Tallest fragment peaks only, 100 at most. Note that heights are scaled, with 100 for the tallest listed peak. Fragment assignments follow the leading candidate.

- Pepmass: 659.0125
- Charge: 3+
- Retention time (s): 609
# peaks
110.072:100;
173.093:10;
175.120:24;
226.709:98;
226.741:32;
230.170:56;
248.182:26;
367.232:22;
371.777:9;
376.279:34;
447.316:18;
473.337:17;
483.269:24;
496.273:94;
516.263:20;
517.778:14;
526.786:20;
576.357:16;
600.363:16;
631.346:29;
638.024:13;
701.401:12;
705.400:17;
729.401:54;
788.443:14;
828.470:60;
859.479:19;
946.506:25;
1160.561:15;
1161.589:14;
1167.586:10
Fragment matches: y1+ 376.279 | y2+ 447.316 | y3+ 576.357 | y4+ 705.400 | b3+ 600.363 | b4+ 729.401 | b5+ 828.470 | b6++ 483.269 | b7++ 526.786 | y5-CH4SO+ 788.443 | y6-CH4SO+ 859.479 | y7-CH4SO+ 946.506 | b7-H2O++ 517.778 | a4+ 701.401 | H immonium 110.072 | tag ion 230.170
Interpretation: [+229.1629]-ELQEVHSAM[+15.9949]EEAK[+229.1629]
Posterior probability: 90%
Modifications: a TMT 6/10/11-plex tag on the N-terminus, oxidation on M9 and a TMT 6/10/11-plex tag on K13
Monoisotopic mass: 1974.0134 Da
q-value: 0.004
Measured neutral mass: 1974.016 Da

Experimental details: The sample derives from Arabidopsis thaliana. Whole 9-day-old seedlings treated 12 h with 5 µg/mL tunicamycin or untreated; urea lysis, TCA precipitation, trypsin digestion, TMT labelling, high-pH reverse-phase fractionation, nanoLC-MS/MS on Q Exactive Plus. Conditions of this sample: material: whole seedlings. The protease here was trypsin. These are HCD spectra.